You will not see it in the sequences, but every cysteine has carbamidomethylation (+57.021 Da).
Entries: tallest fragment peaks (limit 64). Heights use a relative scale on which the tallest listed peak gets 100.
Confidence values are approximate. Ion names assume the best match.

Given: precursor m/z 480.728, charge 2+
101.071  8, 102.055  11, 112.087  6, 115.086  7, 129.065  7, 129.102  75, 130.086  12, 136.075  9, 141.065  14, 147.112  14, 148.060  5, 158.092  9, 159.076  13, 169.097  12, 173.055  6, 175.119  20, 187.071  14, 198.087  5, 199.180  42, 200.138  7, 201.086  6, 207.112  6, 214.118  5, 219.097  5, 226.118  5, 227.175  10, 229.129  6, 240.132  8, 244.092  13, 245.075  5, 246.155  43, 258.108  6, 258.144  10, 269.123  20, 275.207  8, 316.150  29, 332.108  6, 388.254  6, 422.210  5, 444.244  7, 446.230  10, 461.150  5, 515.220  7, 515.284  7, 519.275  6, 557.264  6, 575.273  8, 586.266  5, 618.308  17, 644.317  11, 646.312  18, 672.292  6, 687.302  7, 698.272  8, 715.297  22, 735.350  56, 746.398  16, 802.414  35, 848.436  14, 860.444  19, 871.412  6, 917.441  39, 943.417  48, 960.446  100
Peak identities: y1 at 175.119 | y2 at 246.155 | y4 at 446.230 | y5 at 575.273 | y6 at 646.312 | y7 at 802.414 | b4 at 515.220 | b6 at 715.297 | y1-NH3 at 158.092 | y2-NH3 at 229.129 | y5-H2O at 557.264 | b6-NH3 at 698.272 | a6 at 687.302 | parent at 960.446 | immonium E at 102.055 | immonium R-NH3 at 112.087
Likeliest peptide: [Carbamyl]-DRAEAEAR (leaning, 75%); alternatively anything else (doubtful, 25%)

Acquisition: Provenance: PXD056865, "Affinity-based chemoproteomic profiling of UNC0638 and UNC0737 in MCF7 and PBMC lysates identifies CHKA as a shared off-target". Taxonomy: Homo sapiens. Enzyme: trypsin. Measurements were performed with Q Exactive as the instrument. These are deconvoluted peaks, so an ion of higher charge, the precursor included, can appear at its 1+ m/z.